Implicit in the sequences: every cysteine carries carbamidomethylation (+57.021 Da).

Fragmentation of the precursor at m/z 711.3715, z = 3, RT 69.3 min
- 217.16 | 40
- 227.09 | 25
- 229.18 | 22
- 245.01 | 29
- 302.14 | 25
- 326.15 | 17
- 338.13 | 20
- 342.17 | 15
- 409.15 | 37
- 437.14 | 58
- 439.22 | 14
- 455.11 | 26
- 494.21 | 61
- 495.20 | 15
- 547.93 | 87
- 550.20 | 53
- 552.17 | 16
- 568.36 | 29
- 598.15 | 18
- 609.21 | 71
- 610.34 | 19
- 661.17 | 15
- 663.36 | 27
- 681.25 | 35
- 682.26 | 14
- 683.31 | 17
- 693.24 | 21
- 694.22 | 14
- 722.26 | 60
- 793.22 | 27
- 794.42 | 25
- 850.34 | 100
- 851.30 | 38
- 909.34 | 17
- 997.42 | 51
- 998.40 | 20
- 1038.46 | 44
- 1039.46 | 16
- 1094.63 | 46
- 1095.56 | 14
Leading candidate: EPEVLLLDEPFGALDAFTR - firm
Error: +4.2 ppm
Matched intensity: 75%
Source protein: Aliphatic sulfonates import ATP-binding protein SsuB (ssuB, P97027)
Location: 148-166
Observed mass: 2131.093 Da
Interpreted peaks:
494.21  y4
609.21  y5
722.26  y6
793.22  y7
850.34  y8
997.42  y9
1094.63  y10
547.93  y10 2+
227.09  b2
455.11  b4
681.25  b6
909.34  b8
1038.46  b9
338.13  b3-H2O
437.14  b4-H2O
550.20  b5-H2O
663.36  b6-H2O
568.36  b10 2+ or b5
495.20  y4 isotope
610.34  y5 isotope
682.26  b6 isotope
851.30  y8 isotope
998.40  y9 isotope
1039.46  b9 isotope
1095.56  y10 isotope

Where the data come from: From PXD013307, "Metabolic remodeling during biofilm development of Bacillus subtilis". Source species: Bacillus subtilis subsp. subtilis NCIB 3610 = ATCC 6051 = DSM 10. The sample: strain: NCIB 3610; material: pellicle biofilm cells; time: 28 h. Proteolytic enzyme: trypsin. Fragmentation was carried out by HCD. Low-resolution MS/MS; allow 0.5 m/z on fragment masses.